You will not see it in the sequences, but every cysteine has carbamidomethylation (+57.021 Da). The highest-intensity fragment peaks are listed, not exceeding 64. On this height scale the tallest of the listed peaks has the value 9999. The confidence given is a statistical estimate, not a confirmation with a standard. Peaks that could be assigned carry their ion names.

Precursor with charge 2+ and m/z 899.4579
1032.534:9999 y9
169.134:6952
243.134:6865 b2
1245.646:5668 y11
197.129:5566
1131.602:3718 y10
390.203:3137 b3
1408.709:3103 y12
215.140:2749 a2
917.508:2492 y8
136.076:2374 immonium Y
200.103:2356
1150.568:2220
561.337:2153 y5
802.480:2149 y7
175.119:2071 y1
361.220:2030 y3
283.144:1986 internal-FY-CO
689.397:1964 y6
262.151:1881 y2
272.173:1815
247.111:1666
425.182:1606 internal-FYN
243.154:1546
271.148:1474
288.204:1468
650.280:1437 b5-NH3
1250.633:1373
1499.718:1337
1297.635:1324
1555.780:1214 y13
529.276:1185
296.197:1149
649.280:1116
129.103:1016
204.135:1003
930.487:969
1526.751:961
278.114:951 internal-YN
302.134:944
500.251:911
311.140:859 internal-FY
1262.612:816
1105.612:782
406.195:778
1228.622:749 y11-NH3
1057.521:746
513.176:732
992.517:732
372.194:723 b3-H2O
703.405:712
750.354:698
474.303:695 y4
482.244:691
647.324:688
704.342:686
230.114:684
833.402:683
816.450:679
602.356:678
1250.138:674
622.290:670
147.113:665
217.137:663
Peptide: LEFYNVDDLQSIVSR
Confidence: 0.99
PTMs: none
Chemical formula: C80H124N20O27
Precursor mass error: +3.8 ppm
Bond coverage: 13 of 14
Protein match: Holliday junction branch migration complex subunit RuvB (ruvB, Q7N547)
Protein positions: 181-195
Order not fixed by the main ion series: L1-E2

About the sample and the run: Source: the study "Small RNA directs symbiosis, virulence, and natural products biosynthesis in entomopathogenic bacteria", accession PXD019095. organism=Photorhabdus laumondii. Cleavage enzyme: trypsin. The data come from Q Exactive.